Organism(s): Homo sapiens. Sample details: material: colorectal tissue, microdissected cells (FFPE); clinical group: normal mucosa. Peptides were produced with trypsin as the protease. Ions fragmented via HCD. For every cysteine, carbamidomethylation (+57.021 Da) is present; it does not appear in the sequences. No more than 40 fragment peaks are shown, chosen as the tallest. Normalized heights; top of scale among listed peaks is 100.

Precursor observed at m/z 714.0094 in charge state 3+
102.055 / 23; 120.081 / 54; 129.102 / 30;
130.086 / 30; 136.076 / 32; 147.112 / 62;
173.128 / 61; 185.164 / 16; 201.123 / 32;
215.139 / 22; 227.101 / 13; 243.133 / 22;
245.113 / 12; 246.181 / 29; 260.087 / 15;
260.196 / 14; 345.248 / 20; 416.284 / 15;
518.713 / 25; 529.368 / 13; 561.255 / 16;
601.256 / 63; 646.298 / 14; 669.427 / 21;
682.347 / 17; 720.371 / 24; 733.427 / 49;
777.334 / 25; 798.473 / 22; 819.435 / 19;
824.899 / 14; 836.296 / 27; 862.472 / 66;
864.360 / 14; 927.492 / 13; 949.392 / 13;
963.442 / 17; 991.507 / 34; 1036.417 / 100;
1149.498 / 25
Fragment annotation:
147.112 → y1 +K
246.181 → y2 +V
345.248 → y3 +V
173.128 → y3(2+)
416.284 → y4 +A
529.368 → y5 +L
733.427 → y7 +GM(+15.99)
862.472 → y8 +E
991.507 → y9 +E
682.347 → y13(2+)
201.123 → b2 +SI
646.298 → b5 +CRE
777.334 → b6 +M
864.360 → b7 +S
1036.417 → b9 +GD
518.713 → b9(2+)
1149.498 → b10 +L
129.102 → y1-H2O
130.086 → y1-NH3
669.427 → y7-CH4SO
798.473 → y8-CH4SO
215.139 → LE-CO internal
243.133 → LE internal
260.087 → SGD internal
102.055 → immonium E
Peptide call: SICREMSGDLEEGM(+15.99)LAVVK
Reliability: 99%
Lower-ranked matches: none
Elemental formula: C87H150N24O32S3; Calculated mass: 2139.0010 Da; Mass error: +2.5 ppm; Matched intensity: 69%; Bonds covered: 13 of 18; From protein: Annexin A11 (ANXA11, P50995); Location: 409-427; Organism: Homo sapiens; Order not fixed by the main ion series: S1-I2, C3-E5, G8-D9, G13-M14